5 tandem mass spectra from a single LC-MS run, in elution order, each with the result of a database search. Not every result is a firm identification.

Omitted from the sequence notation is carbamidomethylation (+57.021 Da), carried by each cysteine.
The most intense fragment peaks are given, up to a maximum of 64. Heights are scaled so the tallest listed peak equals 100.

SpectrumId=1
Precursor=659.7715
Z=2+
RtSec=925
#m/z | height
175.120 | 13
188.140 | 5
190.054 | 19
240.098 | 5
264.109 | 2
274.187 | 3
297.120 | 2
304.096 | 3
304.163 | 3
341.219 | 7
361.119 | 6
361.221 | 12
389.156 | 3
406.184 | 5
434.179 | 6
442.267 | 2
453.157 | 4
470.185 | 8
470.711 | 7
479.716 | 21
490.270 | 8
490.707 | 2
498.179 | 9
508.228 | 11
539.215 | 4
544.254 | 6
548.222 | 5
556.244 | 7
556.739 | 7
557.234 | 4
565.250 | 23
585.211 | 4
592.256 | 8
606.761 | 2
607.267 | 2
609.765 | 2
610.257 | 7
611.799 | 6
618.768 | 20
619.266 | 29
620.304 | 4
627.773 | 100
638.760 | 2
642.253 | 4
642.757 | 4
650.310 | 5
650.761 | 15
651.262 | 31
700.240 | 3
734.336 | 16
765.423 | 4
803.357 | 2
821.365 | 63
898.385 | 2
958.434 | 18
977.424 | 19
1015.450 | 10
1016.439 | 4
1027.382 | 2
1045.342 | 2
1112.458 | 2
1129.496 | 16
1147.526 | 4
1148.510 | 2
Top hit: [Acetyl]-M[Oxidation]NGHSDEESVR
Match confidence: 0.99
PTMs: acetylation on the N-terminus and oxidation on M1 | Monoisotopic mass: 1317.5255 Da | Error: +2.2 ppm | Protein match: Chromodomain-helicase-DNA-binding protein 1 (CHD1, O14646) | Residues: 1-11
Peak labels:
175.120  y1
274.187  y2
361.221  y3
490.270  y4
734.336  y6
821.365  y7
958.434  y8
479.716  y8^2+
1015.450  y9
508.228  y9^2+
1129.496  y10
565.250  y10^2+
190.054  b1
304.096  b2
361.119  b3
498.179  b4
585.211  b5
700.240  b6
803.357  y7-H2O
470.711  y8-H2O^2+
1112.458  y10-NH3
556.244  y10-H2O^2+
556.739  y10-NH3^2+
240.098  b2-CH4SO
297.120  b3-CH4SO
434.179  b4-CH4SO
470.185  a4
627.773  p-CH4SO^2+
650.761  p-H2O^2+
651.262  p-NH3^2+

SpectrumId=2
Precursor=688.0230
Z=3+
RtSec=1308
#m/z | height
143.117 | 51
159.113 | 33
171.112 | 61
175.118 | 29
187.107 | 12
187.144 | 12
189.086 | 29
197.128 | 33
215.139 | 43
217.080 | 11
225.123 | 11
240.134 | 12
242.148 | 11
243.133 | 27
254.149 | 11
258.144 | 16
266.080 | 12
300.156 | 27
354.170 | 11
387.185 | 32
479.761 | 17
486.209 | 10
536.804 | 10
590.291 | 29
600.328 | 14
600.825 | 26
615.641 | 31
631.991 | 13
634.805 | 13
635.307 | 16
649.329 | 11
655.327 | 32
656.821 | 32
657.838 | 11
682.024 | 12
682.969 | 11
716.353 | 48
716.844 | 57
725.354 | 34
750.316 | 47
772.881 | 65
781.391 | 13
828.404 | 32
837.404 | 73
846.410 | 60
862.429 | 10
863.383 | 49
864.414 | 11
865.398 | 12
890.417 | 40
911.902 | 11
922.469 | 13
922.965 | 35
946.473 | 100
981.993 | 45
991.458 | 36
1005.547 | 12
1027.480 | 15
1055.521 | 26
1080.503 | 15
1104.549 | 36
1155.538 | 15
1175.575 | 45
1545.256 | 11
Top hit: VASLLEHHALQLCQ[Deamidated]QTGR
Match confidence: 0.50
Other candidates: VASLLEHHALQLCQQ[Deamidated]TGR (prob. 0.45)
Too few site-determining ions to place the modification firmly.
Protein match: Coiled-coil domain-containing protein 22 (CCDC22, O60826) | Residues: 203-220
Peak labels (first sequence):
175.118  y1
590.291  y5
750.316  y6
991.458  y8
1104.549  y9
1175.575  y10
656.821  y11^2+
725.354  y12^2+
846.410  y14^2+
946.473  y16^2+
981.993  y17^2+
171.112  b2
258.144  b3
479.761  b9^2+
600.328  b11^2+
716.353  y12-H2O^2+
716.844  y12-NH3^2+
837.404  y14-H2O^2+
240.134  b3-H2O
143.117  a2
682.024  p-H2O^3+
215.139  int(LE-CO)
225.123  int(LE-H2O)
242.148  int(LQ)
243.133  int(LE)

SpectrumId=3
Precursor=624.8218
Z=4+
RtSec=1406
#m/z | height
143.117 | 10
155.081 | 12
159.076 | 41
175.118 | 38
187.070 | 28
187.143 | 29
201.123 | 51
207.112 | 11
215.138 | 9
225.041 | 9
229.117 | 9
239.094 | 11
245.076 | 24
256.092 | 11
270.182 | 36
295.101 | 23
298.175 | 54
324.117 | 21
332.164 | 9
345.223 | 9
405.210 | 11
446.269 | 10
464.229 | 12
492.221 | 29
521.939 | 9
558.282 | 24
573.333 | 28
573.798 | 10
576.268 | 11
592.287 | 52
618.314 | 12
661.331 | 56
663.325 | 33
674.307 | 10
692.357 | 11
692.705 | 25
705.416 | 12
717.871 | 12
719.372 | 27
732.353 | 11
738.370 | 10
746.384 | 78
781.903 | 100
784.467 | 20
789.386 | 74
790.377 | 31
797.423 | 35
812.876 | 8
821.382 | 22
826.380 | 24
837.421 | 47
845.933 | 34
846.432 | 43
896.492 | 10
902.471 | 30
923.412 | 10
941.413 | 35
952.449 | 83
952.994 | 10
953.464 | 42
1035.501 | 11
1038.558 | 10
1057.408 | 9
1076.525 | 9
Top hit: [Carbamyl]-DASFKTLQAGLSSNHVSHGEVLR
Match confidence: 0.85
Other candidates: DASFK[Carbamyl]TLQAGLSSNHVSHGEVLR (prob. 0.10)
Too few site-determining ions to place the modification firmly.
PTMs: carbamylation on the N-terminus | Monoisotopic mass: 2495.2517 Da | Error: +2.6 ppm | Protein match: Elongator complex protein 1 (ELP1, O95163) | Residues: 667-689
Peak labels (first sequence):
175.118  y1
573.333  y5
797.423  y7
896.492  y8
661.331  y12^2+
717.871  y13^2+
746.384  y14^2+
781.903  y15^2+
845.933  y16^2+
902.471  y17^2+
952.994  y18^2+
732.353  b14^2+
837.421  y16-NH3^2+
953.464  b18-H2O^2+
846.432  y16^2+ iso1

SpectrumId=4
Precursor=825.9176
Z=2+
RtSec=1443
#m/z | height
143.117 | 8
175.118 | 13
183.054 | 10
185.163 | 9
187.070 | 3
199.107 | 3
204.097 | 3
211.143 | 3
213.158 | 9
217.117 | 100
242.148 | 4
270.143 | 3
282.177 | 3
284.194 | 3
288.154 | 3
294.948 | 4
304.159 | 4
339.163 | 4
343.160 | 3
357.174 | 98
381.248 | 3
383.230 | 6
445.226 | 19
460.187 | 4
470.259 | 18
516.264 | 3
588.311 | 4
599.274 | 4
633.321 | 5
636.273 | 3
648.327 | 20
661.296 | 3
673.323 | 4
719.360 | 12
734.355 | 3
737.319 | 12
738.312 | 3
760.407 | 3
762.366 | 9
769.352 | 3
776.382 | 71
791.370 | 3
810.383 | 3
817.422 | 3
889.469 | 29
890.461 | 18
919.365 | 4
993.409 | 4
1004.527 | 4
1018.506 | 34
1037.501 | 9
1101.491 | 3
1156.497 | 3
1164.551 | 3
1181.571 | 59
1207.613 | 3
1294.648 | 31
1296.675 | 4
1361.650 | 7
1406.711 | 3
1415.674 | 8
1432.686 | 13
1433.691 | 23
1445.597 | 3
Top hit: [Acetyl]-DAKLYEIGAGTSEVR
Match confidence: 0.95
Other candidates: DAK[Acetyl]LYEIGAGTSEVR (prob. 0.05)
Too few site-determining ions to place the modification firmly.
PTMs: acetylation on the N-terminus | Monoisotopic mass: 1649.8261 Da | Error: -3.3 ppm | Protein match: Isovaleryl-CoA dehydrogenase, mitochondrial (IVD, P26440) | Residues: 399-413
Peak labels (first sequence):
175.118  y1
648.327  y6
719.360  y7
776.382  y8
889.469  y9
1018.506  y10
1181.571  y11
1294.648  y12
357.174  b3
470.259  b4
633.321  b5
762.366  b6
1164.551  y11-NH3
339.163  b3-H2O
242.148  int(IGA)

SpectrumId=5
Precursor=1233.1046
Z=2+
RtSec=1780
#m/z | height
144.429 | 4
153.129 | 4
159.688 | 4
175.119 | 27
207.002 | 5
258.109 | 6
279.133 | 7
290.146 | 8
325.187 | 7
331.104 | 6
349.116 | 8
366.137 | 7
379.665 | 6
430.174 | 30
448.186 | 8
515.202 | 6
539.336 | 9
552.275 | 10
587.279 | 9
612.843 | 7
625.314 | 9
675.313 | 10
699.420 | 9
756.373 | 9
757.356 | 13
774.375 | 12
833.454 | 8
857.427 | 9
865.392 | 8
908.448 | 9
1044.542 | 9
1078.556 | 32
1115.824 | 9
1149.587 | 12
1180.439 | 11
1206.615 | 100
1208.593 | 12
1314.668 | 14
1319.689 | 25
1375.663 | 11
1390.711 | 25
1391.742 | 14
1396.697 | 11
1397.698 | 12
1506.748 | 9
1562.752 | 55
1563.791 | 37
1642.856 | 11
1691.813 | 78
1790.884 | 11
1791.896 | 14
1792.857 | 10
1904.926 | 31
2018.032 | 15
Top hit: SCTVLNVEGDALGAGLLQN[Deamidated]YVDR
Match confidence: 0.70
Other candidates: SCTVLNVEGDALGAGLLQ[Deamidated]NYVDR (prob. 0.25)
Too few site-determining ions to place the modification firmly.
Protein match: Neutral amino acid transporter B(0) (SLC1A5, Q15758) | Residues: 466-488
Peak labels (first sequence):
175.119  y1
290.146  y2
552.275  y4
908.448  y7
1078.556  y9
1149.587  y10
1206.615  y11
1319.689  y12
1390.711  y13
1562.752  y15
1691.813  y16
1790.884  y17
1904.926  y18
2018.032  y19
349.116  b3
448.186  b4
675.313  b6
774.375  b7
331.104  b3-H2O
430.174  b4-H2O
756.373  b7-H2O
757.356  b7-NH3
1791.896  y17 iso1

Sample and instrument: In terms of species, the sample is from Homo sapiens. Protein amino groups acetylated, ubiquitin removed by USP2 catalytic core, freed lysine amines chemically tagged; ubiquitinated peptides isolated by COFRADIC fractionation; LC-MS/MS on Q Exactive. Experimental condition: run type: fraction series; strain: Jurkat; material: cell lysate; extract: ubiquitinated peptides (COFRADIC enrichment); method: Q Exactive. Peptides were generated by digestion with trypsin. The fragments were produced by HCD.